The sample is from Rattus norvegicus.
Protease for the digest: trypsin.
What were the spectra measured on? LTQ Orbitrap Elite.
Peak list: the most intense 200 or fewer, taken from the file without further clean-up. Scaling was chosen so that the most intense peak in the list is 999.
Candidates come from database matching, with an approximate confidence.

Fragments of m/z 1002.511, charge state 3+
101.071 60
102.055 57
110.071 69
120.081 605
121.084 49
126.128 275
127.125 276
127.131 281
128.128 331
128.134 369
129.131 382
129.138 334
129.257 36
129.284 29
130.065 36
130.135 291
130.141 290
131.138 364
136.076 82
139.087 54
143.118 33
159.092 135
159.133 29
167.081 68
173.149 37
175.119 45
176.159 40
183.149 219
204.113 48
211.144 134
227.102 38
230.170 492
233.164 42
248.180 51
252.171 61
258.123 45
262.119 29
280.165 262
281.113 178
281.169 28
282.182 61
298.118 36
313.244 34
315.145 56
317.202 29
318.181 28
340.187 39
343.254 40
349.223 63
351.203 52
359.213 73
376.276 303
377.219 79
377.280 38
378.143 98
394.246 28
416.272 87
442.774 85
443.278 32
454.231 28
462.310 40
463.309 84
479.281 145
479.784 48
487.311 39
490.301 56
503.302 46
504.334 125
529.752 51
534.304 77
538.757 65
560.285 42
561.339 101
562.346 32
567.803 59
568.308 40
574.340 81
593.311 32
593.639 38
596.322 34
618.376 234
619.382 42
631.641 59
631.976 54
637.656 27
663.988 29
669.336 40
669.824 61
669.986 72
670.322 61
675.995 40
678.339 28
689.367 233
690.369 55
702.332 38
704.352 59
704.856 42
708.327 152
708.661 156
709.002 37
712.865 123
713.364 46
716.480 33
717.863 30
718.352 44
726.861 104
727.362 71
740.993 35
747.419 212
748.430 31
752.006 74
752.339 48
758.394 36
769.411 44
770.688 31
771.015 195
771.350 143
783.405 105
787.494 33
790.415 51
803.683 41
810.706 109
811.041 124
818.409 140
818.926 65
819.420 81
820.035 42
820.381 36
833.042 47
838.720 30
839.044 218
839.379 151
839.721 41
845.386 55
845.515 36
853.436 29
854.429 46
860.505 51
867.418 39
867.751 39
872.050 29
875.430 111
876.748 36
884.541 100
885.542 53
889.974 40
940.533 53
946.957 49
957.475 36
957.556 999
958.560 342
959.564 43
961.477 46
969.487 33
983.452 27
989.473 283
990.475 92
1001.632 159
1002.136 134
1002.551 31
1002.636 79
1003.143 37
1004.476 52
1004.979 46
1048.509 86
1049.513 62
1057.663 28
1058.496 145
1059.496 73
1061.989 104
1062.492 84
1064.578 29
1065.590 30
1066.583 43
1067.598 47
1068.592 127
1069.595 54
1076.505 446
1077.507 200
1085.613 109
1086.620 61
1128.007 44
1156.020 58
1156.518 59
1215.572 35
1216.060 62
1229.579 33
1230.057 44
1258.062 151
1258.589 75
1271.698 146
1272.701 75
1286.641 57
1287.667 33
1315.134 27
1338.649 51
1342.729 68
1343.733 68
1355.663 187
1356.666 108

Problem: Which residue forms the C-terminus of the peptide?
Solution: Residue: lysine (K).

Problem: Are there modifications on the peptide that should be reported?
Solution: Yes: a TMT 6/10/11-plex tag on the N-terminus, phosphorylation on S12 and a TMT 6/10/11-plex tag on K23.

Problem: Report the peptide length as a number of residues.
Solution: 23 amino acid residues.

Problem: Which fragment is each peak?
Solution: 376.276 [y1 +K(+229.16)]; 504.334 [y2 +Q]; 618.376 [y3 +N]; 747.419 [y4 +E]; 860.505 [y5 +L]; 957.556 [y6 +P]; 479.281 [y6 2+]; 1085.613 [y7 +Q]; 1271.698 [y8 +W]; 1342.729 [y9 +A]; 317.202 [b1 +(+229.16)-S]; 416.272 [b2 +V]; 503.302 [b3 +S]; 574.340 [b4 +A]; 689.367 [b5 +D]; 818.409 [b6 +E]; 875.430 [b7 +G]; 989.473 [b8 +N]; 1076.505 [b9 +S]; 1286.641 [b11 +PL]; 487.311 [y2-NH3]; 940.533 [y6-NH3]; 1067.598 [y7-H2O]; 1068.592 [y7-NH3]; 534.304 [y7-H2O 2+]; 1058.496 [b9-H2O]; 1355.663 [b12-H3PO4]; 790.415 [a6]; 961.477 [a8]; 1048.509 [a9]; 183.149 [int. PL-CO]; 211.144 [int. PL]; 258.123 [int. AW]; 282.182 [int. PLA]; 315.145 [int. WQ]; 340.187 [int. PLE]; 378.143 [int. PLS(+79.97)]; 454.231 [int. PLEN]; 596.322 [int. PLAWQ]; 101.071 [Imm-Q]; 102.055 [Imm-E]; 159.092 [Imm-W]; 230.170 [intact tag]; 126.128 [reporter]; 127.125 [reporter]; 127.131 [reporter]; 128.128 [reporter]; 128.134 [reporter]; 129.131 [reporter]; 129.138 [reporter]; 130.135 [reporter]; 130.141 [reporter]; 131.138 [reporter]; 377.280 [y1 isotope]; 479.784 [y6 2+ isotope]; 619.382 [y3 isotope]; 690.369 [b5 isotope]; 819.420 [b6 isotope]; 958.560 [y6 isotope]; 959.564 [y6 2nd isotope]; 990.475 [b8 isotope]; 1049.513 [a9 isotope]; 1059.496 [b9-H2O isotope]; 1069.595 [y7-NH3 isotope]; 1077.507 [b9 isotope]; 1086.620 [y7 isotope]; 1272.701 [y8 isotope]; 1343.733 [y9 isotope]; 1356.666 [b12-H3PO4 isotope]

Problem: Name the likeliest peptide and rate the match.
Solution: {"(+229.16)-SVSADEGNSPLS(+79.97)PLAWQPLENQK(+229.16)": "high, 99%"}